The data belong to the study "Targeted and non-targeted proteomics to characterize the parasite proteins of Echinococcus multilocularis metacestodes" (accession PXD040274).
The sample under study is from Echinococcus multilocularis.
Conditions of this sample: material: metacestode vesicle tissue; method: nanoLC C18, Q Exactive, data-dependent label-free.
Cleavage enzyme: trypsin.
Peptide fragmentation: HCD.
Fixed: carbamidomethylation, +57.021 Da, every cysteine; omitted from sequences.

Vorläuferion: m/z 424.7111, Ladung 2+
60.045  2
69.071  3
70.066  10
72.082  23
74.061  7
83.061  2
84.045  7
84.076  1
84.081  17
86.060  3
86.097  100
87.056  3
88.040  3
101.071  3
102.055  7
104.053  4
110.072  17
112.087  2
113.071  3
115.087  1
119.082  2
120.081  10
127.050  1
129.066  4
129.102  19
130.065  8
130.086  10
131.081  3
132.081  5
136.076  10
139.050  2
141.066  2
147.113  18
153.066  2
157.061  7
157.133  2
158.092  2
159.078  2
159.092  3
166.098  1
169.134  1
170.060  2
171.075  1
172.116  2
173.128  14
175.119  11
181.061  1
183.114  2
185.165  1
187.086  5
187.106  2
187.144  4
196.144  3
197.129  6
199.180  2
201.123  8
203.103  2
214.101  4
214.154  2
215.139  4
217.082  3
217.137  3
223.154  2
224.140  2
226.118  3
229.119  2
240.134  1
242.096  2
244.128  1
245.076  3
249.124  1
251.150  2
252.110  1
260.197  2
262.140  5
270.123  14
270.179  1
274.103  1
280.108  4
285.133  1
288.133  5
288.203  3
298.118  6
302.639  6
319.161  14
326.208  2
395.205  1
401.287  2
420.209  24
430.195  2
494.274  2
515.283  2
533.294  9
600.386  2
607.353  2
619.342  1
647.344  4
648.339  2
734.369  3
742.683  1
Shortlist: {"EWLTGDK": 0.99}
Matched intensity: 47%
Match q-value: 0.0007
Observed mass: 847.408 Da
Stretches of unproven order: E1-W2
Assigned peaks:
74.06  T immonium
84.05  E-H2O immonium
84.08  K-NH3 immonium
86.10  L/I immonium
88.04  D immonium
102.06  a(1)
129.10  y(1)-H2O
130.09  y(1)-NH3
147.11  y(1)
159.09  W immonium
244.13  y(2)-H2O
262.14  y(2)
274.10  int. TGD
288.13  a(2)
298.12  b(2)-H2O
319.16  y(3)
420.21  y(4)
515.28  y(5)-H2O
533.29  y(5)